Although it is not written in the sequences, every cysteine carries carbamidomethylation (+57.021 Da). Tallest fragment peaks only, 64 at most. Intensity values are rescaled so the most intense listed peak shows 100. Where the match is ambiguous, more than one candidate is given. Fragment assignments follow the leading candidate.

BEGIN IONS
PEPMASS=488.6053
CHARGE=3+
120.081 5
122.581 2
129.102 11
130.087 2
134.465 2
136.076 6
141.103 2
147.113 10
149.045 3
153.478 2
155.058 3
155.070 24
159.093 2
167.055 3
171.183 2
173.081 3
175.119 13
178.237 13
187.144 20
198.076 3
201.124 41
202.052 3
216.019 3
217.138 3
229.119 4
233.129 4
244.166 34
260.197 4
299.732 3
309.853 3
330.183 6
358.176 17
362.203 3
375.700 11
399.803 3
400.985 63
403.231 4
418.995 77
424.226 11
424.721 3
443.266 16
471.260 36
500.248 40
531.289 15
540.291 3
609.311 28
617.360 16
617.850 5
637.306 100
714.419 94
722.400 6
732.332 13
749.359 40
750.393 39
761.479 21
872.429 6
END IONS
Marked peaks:
  637.31 b5+
  714.42 y6+
  201.12 int. LD-CO
  500.25 b4+
  750.39 b6+
  471.26 int. LPPY
  244.17 y2+
  609.31 a5+
  358.18 int. PPY
  617.36 y5+
  531.29 y9-H2O++
  375.70 b6++
  129.10 y1-H2O+
  424.23 b7++
  147.11 y1+
  136.08 immonium Y
  722.40 a6+
  229.12 int. LD
  130.09 y1-NH3+
Suggested sequence: RLDDHLPPYIPK
Assignment confidence: confident, 99%
Lower-ranked matches: none found
Modifications: none | Precursor error: +0.6 ppm | Explained intensity: 57% | Backbone bonds with an ion: 6 of 11 | Observed mass: 1462.794 Da | Order not fixed by the main ion series: R1-D4, P8-I10

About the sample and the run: The study's record names Spodoptera frugiperda and Trichoplusia ni. Sample details: strain: High Five; material: cells; extract: tryptic peptides, high pH reversed-phase prefractionated; method: MaxQuant Andromeda peak list, HCD FTMS. Protease: trypsin. Charge deconvolution was applied to those fragments whose charge was readable.